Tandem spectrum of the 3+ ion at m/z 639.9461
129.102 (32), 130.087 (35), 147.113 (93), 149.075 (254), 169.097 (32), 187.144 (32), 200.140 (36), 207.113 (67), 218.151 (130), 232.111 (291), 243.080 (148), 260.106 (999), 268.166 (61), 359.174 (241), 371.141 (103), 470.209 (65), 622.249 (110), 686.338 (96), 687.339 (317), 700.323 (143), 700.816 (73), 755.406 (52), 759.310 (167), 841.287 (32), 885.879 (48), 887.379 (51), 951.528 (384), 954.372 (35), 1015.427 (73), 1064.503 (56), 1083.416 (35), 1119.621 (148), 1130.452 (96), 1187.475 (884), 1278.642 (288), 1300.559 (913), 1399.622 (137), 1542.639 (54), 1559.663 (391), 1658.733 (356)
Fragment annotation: y1 at 147.113; y2 at 218.151; y5 at 622.249; y6 at 759.310; y7 at 887.379; y8 at 1015.427; y9 at 1130.452; y10 at 1187.475; y11 at 1300.559; y12 at 1399.622; y12^2 at 700.323; y13 at 1559.663; y14 at 1658.733; b2 at 260.106; b3 at 359.174; y1-H2O at 129.102; y1-NH3 at 130.087; y2-H2O at 200.140; y13-NH3 at 1542.639; b2-NH3 at 243.080; a2 at 232.111
Ranked matches:
  MQVC(cam)VLGDQQHC(cam)DEAK [99%]
Modifications: carbamidomethylation on C4 and carbamidomethylation on C12; Formula: C76H124N24O28S3; Calculated monoisotopic mass: 1916.8179 Da; Mass error: -0.7 ppm; Share of listed intensity explained: 71%; Bonds covered: 12 of 15

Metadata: The study's record names Spodoptera frugiperda and Trichoplusia ni. Sample details: strain: High Five; material: cells; extract: tryptic peptides, high pH reversed-phase prefractionated; method: MaxQuant Andromeda peak list, HCD FTMS. The proteins underwent trypsin digestion. Fragment peaks have been charge-reduced to 1+ wherever their charge could be determined.